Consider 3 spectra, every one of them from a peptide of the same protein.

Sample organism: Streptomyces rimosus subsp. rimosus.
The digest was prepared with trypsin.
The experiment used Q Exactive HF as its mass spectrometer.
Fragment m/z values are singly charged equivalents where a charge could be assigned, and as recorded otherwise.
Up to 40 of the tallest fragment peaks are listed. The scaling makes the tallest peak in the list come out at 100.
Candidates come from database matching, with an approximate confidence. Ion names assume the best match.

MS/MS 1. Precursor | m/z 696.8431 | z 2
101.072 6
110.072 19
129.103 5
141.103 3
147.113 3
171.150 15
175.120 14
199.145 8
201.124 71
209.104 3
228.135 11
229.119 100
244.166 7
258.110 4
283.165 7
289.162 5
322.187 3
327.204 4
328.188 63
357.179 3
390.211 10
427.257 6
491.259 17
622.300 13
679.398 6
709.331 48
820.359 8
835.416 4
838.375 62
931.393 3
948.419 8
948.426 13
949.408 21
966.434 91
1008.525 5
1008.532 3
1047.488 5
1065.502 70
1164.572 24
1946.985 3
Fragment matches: b2 = 229.12; y8 = 966.43; a2 = 201.12; y9 = 1065.50; b3 = 328.19; y7 = 838.38; y6 = 709.33; y10 = 1164.57; y8-17 = 949.41; y4 = 491.26; internal-VV-28 = 171.15; y1 = 175.12; y5 = 622.30; internal-VQ = 228.14; y3 = 390.21; y7-18 = 820.36; internal-VV = 199.15; y8-18 = 948.42; b4 = 427.26; imm Q = 101.07; y2 = 289.16; y9-18 = 1047.49; internal-VVQ = 327.20; internal-QE = 258.11; internal-VQE = 357.18
Call: DIVVQESMTTNR [almost certain, 99%]

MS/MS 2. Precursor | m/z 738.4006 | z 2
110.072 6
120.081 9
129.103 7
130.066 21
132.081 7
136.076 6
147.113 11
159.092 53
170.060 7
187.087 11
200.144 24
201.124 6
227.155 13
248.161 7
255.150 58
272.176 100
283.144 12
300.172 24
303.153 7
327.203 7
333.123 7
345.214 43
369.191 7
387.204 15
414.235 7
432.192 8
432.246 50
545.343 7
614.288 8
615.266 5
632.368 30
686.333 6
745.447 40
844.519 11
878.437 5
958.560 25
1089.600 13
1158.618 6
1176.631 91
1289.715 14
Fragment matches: a2 = 272.18; y11 = 1176.63; imm W = 159.09; y4 = 432.25; y3 = 345.21; y7 = 745.45; y6 = 632.37; y9 = 958.56; b2 = 300.17; b3 = 387.20; y12 = 1289.72; y10 = 1089.60; y8 = 844.52; y1 = 147.11; internal-SMNV = 432.19; y1-18 = 129.10; b3-18 = 369.19; internal-SMN = 333.12; y2 = 248.16; y3-18 = 327.20; y4-18 = 414.24; y11-18 = 1158.62; internal-LS = 201.12; b5-17 = 615.27
Call: WLSMNVLSISPTK [almost certain, 99%]

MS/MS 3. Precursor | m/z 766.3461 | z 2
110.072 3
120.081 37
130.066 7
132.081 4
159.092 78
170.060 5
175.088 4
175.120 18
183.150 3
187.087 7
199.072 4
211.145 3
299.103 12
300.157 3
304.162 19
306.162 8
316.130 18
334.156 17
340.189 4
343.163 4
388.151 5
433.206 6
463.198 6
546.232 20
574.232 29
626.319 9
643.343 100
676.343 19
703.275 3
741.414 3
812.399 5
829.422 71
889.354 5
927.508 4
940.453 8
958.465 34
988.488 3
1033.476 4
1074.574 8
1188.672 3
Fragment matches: y5 = 643.34; imm W = 159.09; y6 = 829.42; imm F = 120.08; y7 = 958.47; b4 = 574.23; a4 = 546.23; y2 = 304.16; y1 = 175.12; internal-WE = 316.13; internal-FW = 334.16; y5-17 = 626.32; y7-18 = 940.45; internal-FW-28 = 306.16; y3 = 433.21; internal-EFW = 463.20; b3 = 388.15; b6 = 889.35; y6-17 = 812.40; internal-PLE = 340.19; b5 = 703.28; internal-PL = 211.15; internal-PL-28 = 183.15
Call: [Gln->pyro-Glu]-QEFWEWPLEER [almost certain, 99%]

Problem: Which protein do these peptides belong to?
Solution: Inosamine-phosphate amidinotransferase 1 (strB1, A0ABY3ZDF8).

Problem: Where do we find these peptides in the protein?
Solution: QEFWEWPLEER (169-179), DIVVQESMTTNR (208-219), WLSMNVLSISPTK (307-319).

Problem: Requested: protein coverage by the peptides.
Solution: A total of 36 of 388 residues (9%).